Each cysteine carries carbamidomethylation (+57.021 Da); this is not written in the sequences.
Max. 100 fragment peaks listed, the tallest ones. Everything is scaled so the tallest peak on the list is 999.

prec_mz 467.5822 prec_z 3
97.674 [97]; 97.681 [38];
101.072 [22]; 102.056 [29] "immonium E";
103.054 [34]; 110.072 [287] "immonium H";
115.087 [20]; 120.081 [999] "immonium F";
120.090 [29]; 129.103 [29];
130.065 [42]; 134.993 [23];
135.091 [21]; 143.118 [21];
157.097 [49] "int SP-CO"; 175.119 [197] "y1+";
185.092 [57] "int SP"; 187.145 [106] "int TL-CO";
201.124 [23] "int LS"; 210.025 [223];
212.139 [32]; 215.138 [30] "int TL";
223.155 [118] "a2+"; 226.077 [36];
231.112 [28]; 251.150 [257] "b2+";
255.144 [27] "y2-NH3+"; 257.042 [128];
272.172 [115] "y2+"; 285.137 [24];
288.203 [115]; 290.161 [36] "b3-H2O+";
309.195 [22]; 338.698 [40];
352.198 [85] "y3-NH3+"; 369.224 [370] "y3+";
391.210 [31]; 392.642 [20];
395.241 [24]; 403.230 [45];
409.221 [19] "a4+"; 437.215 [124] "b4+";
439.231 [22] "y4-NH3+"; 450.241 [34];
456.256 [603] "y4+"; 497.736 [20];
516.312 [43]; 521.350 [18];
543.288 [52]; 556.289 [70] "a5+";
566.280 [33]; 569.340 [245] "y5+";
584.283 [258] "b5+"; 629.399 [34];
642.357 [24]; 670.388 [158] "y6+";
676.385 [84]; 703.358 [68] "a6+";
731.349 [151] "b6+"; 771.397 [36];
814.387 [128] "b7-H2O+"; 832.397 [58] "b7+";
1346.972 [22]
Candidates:
#1 HLGEFFTLSPPR - very high
PTMs: none
Elemental formula: C66H97N17O17
Calculated monoisotopic mass: 1399.7248 Da
Precursor error: -0.0 ppm
Matched intensity: 75%
Bonds covered: 9 of 11
From protein: SAM-dependent MTase RsmB/NOP-type domain-containing protein (LtaPh_1712800, A0A640KE08)
Residues: 787-798
Taxon: Leishmania tarentolae
Precursor neutral mass: 1399.725 Da
Residues whose order the peaks leave open: H1-L2, G3-E4

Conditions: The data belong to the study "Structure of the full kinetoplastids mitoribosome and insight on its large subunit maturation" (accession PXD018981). The study's record names Leishmania tarentolae and Trypanosoma cruzi cruzi. Enzyme used for proteolysis: trypsin. Mass spectrometer Q Exactive, fragmentation HCD.